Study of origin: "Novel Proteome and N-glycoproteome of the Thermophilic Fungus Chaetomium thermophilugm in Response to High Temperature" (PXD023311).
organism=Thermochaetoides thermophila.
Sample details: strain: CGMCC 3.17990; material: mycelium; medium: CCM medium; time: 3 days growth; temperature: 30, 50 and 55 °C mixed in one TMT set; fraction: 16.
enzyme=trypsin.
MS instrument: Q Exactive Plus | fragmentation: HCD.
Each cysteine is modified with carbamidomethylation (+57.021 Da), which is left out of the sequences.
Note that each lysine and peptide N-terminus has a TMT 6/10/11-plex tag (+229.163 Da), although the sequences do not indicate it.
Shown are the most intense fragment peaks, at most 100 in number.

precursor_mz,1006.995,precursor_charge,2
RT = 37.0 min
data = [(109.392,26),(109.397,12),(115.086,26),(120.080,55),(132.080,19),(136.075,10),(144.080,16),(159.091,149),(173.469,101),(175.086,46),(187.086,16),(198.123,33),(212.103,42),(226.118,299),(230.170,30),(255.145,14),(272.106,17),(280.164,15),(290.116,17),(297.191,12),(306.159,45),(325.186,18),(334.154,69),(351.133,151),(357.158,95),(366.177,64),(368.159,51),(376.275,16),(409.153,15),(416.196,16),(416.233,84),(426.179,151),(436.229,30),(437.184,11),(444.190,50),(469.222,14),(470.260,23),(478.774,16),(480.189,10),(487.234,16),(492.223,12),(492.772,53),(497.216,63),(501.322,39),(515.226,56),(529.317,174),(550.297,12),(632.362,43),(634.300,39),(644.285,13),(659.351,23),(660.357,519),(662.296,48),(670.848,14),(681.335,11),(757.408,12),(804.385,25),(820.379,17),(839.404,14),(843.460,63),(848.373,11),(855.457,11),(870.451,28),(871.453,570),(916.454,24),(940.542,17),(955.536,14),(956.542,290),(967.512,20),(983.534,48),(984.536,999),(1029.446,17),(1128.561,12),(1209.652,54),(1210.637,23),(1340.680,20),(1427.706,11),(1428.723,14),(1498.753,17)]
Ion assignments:
368.159: y2 +WY
515.226: y3 +F
1029.446: y8
416.233: b2 +GE
529.317: b3 +I
660.357: b4 +M
757.408: b5 +P
871.453: b6 +N
984.536: b7 +I
1209.652: b9 +PQ
1340.680: b10 +M
1427.706: b11 +S
1498.753: b12 +A
497.216: y3-H2O
967.512: b7-NH3
501.322: a3
632.362: a4
843.460: a6
956.542: a7
198.123: int. PQ-CO
212.103: int. PN
226.118: int. PQ
272.106: int. MSA-H2O
290.116: int. MSA
306.159: int. FW-CO
325.186: int. PNI
334.154: int. FW
357.158: int. PQM
437.184: int. MSAF
444.190: int. PQMS
492.223: int. SAFW
550.297: int. PNIPQ
662.296: int. PQMSAF
681.335: int. PNIPQM
120.080: F immonium
136.075: Y immonium
159.091: W immonium
230.170: intact tag
Sequence: GEIMPNIPQMSAFWY
Match confidence: high
Monoisotopic mass: 2011.9739 Da | Matched intensity: 77% | Bond coverage: 11 of 14 | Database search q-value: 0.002 | Protein match: Maltose/maltodextrin-binding periplasmic protein (malE, P0AEX9) | Location: 353-367 | Cleavage: one end was not made by the enzyme | Stretches of unproven order: G1-E2, P8-Q9, W14-Y15